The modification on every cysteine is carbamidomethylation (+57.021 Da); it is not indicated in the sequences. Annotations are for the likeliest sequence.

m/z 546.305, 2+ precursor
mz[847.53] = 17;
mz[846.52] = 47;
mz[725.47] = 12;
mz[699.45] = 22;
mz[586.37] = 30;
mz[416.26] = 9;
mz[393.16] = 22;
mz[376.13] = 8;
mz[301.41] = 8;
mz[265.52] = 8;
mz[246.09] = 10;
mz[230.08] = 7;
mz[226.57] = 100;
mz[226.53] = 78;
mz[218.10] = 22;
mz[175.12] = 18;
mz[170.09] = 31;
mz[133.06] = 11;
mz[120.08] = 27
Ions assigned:
| m/z | ion |
|---|---|
| 120.08 | imm(F) |
| 175.12 | y1 |
| 218.10 | a2 |
| 246.09 | b2 |
| 376.13 | b3-NH3 |
| 393.16 | b3 |
| 416.26 | y3 |
| 586.37 | y5 |
| 699.45 | y6 |
| 846.52 | y7 |
Sequences that fit:
1. NMFIGLIQR, probability 99%
Mods: none | Molecular formula: C49H82N14O12S | Calculated mass: 1090.5957 Da | Measured neutral mass: 1090.595 Da

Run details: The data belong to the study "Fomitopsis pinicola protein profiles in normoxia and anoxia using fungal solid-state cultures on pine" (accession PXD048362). Taxon: Fomitopsis pinicola. enzyme=trypsin. These spectra were measured on Orbitrap Exploris 480.